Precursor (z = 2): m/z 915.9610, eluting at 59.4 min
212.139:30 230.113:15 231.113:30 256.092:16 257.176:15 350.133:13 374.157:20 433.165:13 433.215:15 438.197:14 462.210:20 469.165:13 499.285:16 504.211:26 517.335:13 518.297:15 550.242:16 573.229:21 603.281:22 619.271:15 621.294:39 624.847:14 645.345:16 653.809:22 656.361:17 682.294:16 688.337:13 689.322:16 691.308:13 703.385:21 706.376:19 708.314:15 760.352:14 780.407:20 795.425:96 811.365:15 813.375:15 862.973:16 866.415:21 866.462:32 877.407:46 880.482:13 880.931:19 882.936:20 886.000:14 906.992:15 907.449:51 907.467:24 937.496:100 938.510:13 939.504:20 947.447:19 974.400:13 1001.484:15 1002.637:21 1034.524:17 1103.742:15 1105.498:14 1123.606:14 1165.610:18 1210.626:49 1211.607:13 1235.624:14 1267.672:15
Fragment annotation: y(6) (795.425); y(7) +A (866.462); y(8) +A (937.496); y(10) +SV (1123.606); y(11) +S (1210.626); b(6) (621.294); b(7) +S (708.314); b(3)-H2O (256.092); b(5)-H2O (504.211); b(6)-H2O (603.281); b(9)-NH3 (877.407); b(10)-H2O (947.447); precursor-NH3^2 (907.449); internal-N(+0.98)SF (350.133)
Match: AN(+0.98)SFTVSSVAAPSWLHR 0.65

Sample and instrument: The sample was sourced from Homo sapiens. Digestion was done with trypsin. MS/MS acquired on autoflex.